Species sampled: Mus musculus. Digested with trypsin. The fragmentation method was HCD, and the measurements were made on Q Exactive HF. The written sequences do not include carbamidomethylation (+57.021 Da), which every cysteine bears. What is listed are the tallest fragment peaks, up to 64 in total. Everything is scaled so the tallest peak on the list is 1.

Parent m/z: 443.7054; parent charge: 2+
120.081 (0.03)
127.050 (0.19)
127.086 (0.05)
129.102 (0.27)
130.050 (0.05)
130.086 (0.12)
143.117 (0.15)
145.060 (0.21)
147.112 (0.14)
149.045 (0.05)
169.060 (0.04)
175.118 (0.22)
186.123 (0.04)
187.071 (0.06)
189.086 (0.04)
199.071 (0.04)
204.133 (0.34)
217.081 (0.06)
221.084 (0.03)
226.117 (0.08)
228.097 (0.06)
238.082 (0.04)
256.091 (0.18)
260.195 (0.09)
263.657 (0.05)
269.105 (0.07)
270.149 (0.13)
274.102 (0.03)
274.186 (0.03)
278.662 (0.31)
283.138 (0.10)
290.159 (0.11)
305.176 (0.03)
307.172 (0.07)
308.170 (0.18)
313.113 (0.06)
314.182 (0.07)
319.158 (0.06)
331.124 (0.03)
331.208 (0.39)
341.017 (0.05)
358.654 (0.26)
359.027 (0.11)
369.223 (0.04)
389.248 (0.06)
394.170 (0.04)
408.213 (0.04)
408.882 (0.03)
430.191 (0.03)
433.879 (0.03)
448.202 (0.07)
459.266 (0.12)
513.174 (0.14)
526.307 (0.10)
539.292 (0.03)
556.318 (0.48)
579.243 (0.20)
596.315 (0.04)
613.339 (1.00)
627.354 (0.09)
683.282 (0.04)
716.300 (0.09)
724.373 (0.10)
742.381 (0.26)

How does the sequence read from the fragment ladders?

From precursor m/z 443.7054 and charge 2+, the neutral mass comes to 885.396 Da.

The y ions, taken from the C-terminus, build up from water plus a proton (19.018):
y1 147.112: +128.094 = K
y2 204.133: +57.021 = G
y3 319.158: +115.025 = D
y4 448.202: +129.044 = E
y5 579.243: +131.041 = M
y6 716.300: +137.057 = H
Step from the final y ion to the whole peptide (MH+): 170.10 = possibly A + V, or G + L/I (order not shown)

Series: b; read from: N-terminus; start: a proton (1.007):
b(n) 308.170: +307.163 = an unresolved gap
b(n) 683.282: +375.112 = an unresolved gap
What remains between the final b ion and the whole peptide (MH+, less water)? 185.11 = possibly G + K (order not shown)

The steps fix (170.10 Da)HMEDGK, where a mass stands for residues that they leave open.

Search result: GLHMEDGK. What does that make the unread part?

GL accounts for the 170.10 gap (calc. 170.106).
The whole peptide comes to 885.401 Da, against 885.396 measured.

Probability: 99%
Assigned peaks:
  147.11 y1
  204.13 y2
  319.16 y3
  448.20 y4
  579.24 y5
  716.30 y6
  358.65 y6++
  308.17 b3
  683.28 b6
  129.10 y1-H2O
  130.09 y1-NH3
  186.12 y2-H2O
  430.19 y4-H2O
  290.16 b3-H2O
  143.12 a2
  513.17 internal HMED
Likely co-fragmented peptide: GSEGPQGVR [z=2] - b2 145.06, y1 175.12, b3 274.10, y2 274.19, b4 331.12, y3 331.21, y4 459.27, y5 556.32, y6 613.34, y7 742.38